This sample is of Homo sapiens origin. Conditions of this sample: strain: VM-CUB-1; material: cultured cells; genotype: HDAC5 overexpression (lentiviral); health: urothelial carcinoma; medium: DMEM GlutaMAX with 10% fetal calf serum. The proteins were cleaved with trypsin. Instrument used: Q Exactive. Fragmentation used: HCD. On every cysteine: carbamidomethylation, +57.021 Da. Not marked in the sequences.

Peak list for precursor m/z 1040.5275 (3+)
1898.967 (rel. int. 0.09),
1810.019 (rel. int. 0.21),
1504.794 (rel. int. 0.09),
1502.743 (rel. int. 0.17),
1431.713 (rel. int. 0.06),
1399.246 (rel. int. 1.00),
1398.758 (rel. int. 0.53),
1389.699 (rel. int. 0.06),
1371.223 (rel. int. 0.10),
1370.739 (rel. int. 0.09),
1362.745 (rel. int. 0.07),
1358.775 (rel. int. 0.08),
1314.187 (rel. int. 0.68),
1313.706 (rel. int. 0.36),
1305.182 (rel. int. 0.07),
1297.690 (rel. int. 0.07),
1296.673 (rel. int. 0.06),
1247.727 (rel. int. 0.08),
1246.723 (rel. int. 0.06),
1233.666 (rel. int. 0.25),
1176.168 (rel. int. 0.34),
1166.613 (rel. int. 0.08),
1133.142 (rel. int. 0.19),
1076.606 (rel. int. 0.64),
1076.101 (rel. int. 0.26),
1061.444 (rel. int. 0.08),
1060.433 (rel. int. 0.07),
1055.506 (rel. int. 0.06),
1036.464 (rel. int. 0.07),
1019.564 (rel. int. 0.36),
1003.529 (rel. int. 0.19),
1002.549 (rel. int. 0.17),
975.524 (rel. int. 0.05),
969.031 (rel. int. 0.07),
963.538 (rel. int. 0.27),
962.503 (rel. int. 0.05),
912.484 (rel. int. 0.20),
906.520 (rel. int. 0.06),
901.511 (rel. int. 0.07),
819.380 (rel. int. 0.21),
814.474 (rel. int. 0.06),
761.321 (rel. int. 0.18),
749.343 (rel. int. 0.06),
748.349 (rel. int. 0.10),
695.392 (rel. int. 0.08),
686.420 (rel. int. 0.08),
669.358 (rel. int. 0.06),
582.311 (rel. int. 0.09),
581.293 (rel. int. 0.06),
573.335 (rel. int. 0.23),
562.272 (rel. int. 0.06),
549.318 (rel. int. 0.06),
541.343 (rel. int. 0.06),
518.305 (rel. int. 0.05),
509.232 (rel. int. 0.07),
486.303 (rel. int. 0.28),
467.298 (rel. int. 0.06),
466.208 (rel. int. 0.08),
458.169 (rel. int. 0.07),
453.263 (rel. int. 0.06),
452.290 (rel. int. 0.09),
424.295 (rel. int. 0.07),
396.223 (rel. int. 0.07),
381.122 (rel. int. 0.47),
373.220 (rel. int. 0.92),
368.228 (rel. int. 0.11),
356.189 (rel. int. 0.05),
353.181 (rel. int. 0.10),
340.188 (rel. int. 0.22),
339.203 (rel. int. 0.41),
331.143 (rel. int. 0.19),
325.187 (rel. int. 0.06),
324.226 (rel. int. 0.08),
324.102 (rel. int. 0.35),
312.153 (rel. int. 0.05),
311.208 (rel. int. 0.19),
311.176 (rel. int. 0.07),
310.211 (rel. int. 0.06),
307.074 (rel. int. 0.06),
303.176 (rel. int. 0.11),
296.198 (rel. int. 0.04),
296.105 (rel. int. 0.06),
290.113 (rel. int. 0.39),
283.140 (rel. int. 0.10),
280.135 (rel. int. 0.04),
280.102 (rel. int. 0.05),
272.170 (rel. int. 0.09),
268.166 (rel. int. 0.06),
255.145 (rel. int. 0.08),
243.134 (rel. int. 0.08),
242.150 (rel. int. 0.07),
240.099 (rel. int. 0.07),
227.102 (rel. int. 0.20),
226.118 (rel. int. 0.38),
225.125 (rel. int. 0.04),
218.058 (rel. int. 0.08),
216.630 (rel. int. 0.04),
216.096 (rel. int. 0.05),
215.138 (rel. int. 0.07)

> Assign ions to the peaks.
242.150 is int(AGL) | 255.145 is y2-NH3 | 272.170 is y2 | 296.105 is a2 | 310.211 is int(LVP) | 324.102 is b2 | 331.143 is int(CGL) | 381.122 is b3 | 467.298 is y4-NH3 | 541.343 is y5 | 906.520 is y8 | 912.484 is y16++ | 963.538 is y9 | 969.031 is y17++ | 1019.564 is y18++ | 1076.101 is y19++ | 1076.606 is y10 | 1176.168 is y21++ | 1233.666 is y22++ | 1246.723 is y12 | 1247.727 is y12 isotope | 1305.182 is y23-NH3++ | 1313.706 is y23++ | 1398.758 is y25++ | 1504.794 is y14

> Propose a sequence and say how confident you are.
- YCGLCDSIITIYREEGILGFFAGLVPR: near certain

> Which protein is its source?
Mitochondrial carrier homolog 2 (MTCH2, Q9Y6C9), residues 159 to 185.

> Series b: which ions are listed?
b2 and b3.